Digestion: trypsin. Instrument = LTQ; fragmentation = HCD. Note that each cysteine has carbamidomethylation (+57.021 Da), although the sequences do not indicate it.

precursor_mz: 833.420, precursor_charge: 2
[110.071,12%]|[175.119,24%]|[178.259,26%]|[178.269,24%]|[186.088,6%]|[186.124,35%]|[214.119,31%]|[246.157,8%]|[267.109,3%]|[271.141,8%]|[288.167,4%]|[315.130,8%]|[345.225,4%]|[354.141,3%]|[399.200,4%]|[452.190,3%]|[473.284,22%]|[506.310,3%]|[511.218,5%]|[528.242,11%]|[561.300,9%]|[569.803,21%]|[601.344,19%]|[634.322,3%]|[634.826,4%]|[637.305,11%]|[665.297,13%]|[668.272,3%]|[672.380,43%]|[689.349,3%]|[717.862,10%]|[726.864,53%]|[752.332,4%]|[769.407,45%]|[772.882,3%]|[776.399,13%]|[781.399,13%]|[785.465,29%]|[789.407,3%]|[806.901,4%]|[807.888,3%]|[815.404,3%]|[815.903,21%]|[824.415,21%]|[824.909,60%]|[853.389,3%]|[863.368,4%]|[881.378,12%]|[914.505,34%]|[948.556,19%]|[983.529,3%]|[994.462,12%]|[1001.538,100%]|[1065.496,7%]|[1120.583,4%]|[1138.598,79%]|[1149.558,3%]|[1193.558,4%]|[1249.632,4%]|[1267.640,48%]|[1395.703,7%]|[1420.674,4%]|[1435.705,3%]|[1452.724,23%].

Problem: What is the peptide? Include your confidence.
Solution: NVGQEHSEIAQGAVAR
Reliability: 99%

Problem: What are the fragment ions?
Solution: immonium H (110.071), y1 (175.119), internal-GQ (186.088), a2 (186.124), b2 (214.119), y2 (246.157), internal-EH (267.109), b3 (271.141), internal-GQE (315.130), y3 (345.225), internal-EHS (354.141), b4 (399.200), internal-GQEH (452.190), y5 (473.284), b5-NH3 (511.218), b5 (528.242), y11++ (569.803), y6 (601.344), y12++ (634.322), y12++ iso1 (634.826), a6 (637.305), b6 (665.297), y7 (672.380), y13-H2O++ (689.349), y14-H2O++ (717.862), y14++ (726.864), b7 (752.332), y15++ (776.399), y8 (785.465), precursor-H2O++ (824.415), precursor-NH3++ (824.909), b8-H2O (863.368), b8 (881.378), y9 (914.505), y10-H2O (983.529), b9 (994.462), y10 (1001.538), b10 (1065.496), y11-H2O (1120.583), y11 (1138.598), b11 (1193.558), y12-H2O (1249.632), y12 (1267.640), y13 (1395.703), b14 (1420.674), y14-NH3 (1435.705), y14 (1452.724)